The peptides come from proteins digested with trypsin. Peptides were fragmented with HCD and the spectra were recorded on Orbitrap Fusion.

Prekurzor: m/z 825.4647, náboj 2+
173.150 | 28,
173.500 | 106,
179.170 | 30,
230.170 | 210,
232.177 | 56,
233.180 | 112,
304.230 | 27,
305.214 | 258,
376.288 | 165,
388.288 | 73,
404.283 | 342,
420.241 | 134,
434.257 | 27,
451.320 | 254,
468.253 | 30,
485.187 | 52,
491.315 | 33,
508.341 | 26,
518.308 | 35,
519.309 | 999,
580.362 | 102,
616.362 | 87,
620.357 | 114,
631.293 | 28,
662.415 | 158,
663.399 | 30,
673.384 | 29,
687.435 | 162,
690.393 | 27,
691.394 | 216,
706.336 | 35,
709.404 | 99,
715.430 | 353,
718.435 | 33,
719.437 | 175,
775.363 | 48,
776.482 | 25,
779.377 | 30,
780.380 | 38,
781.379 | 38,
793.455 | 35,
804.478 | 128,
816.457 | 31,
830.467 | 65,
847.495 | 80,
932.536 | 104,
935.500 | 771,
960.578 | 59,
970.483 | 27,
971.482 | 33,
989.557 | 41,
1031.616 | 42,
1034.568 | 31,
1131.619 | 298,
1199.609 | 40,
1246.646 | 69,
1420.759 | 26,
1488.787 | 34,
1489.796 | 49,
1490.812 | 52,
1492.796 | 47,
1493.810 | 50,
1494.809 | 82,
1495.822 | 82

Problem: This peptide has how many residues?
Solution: 9 residues long.

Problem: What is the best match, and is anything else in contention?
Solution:
1. (tmtpro)-VDPVPEEEK(tmtpro), 99%

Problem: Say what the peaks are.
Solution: 519.309 (b2), 935.500 (y5), 715.430 (b4), 404.283 (b1), 1131.619 (y7), 305.214 (whole tag), 451.320 (y1), 691.394 (y3-H2O), 376.288 (a1), 687.435 (a4), 580.362 (y2), 709.404 (y3), 616.362 (b3), 1246.646 (y8), 485.187 (int(PEEE)), 1199.609 (b8), 491.315 (a2), 1034.568 (y6), 816.457 (precursor-H2O++), 468.253 (y5++)

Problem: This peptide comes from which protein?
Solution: Coiled-coil domain containing 177 (Ccdc177, D4A8V2), residues 2 to 10 (not unique: other genes encoding it, 1).

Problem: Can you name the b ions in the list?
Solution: b1, b2, b3, b4 and b8.